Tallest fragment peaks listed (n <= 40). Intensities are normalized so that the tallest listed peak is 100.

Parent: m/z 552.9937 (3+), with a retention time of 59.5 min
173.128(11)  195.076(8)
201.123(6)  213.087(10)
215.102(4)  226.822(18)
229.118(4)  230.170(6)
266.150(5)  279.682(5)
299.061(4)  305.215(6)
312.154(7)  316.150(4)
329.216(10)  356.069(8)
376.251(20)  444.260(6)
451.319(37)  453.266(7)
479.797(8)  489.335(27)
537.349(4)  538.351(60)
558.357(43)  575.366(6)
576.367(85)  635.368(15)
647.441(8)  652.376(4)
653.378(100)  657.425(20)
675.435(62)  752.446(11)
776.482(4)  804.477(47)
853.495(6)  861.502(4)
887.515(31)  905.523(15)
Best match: [TMTpro]-ALSVETVDSK[TMTpro], high, 99%
PTMs: a TMTpro tag on the N-terminus and a TMTpro tag on K10
Precursor error: +0.1 ppm
Share of listed intensity explained: 84%
Bond coverage: 9 of 9
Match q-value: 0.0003
Order not fixed by the main ion series: none
Fragment ions: y3 = 653.38 | b3 = 576.37 | b4 = 675.44 | y2 = 538.35 | b5 = 804.48 | b3-H2O = 558.36 | y1 = 451.32 | b6-H2O = 887.52 | b2 = 489.34 | b1 = 376.25 | b4-H2O = 657.43 | y3-H2O = 635.37 | b6 = 905.52 | y4 = 752.45 | int(LS-CO) = 173.13 | a4 = 647.44 | whole tag = 305.22 | y5 = 853.50 | int(LS) = 201.12 | int(SVE) = 316.15 | a5 = 776.48 | int(VD) = 215.10 | int(VE) = 229.12

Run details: Proteolytic enzyme: trypsin. The instrument was Orbitrap Fusion Lumos.